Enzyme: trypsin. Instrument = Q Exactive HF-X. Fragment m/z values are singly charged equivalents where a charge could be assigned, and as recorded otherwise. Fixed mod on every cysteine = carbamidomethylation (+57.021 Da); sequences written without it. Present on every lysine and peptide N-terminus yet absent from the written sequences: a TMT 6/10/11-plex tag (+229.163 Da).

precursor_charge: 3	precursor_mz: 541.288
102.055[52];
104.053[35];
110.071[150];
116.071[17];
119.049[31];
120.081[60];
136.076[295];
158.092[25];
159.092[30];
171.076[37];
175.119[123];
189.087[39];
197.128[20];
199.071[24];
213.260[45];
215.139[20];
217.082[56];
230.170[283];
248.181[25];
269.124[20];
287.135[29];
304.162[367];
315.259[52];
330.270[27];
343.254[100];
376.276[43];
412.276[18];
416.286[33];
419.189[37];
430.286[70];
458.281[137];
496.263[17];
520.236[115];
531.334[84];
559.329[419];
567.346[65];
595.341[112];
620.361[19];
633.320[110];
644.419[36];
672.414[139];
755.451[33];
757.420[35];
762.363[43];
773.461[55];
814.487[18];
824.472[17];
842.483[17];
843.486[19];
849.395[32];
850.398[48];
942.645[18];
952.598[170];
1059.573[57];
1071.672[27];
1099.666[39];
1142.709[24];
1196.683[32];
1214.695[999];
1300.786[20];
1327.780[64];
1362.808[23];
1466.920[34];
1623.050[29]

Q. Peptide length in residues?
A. A total of 12 residues.

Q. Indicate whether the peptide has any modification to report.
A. No, none to report.

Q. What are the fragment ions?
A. 175.12 -> y1; 304.16 -> y2; 419.19 -> y3; 520.24 -> y4; 633.32 -> y5; 762.36 -> y6; 849.40 -> y7; 343.25 -> b1; 430.29 -> b2; 559.33 -> b3; 672.41 -> b4; 773.46 -> b5; 158.09 -> y1-NH3; 287.14 -> y2-NH3; 412.28 -> b2-H2O; 755.45 -> b5-H2O; 842.48 -> b6-H2O; 315.26 -> a1; 531.33 -> a3; 644.42 -> a4; 102.06 -> E immonium; 230.17 -> whole tag

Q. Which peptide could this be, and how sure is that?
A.
#1 ISELTSELTDER | firm

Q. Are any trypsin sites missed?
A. No site was missed.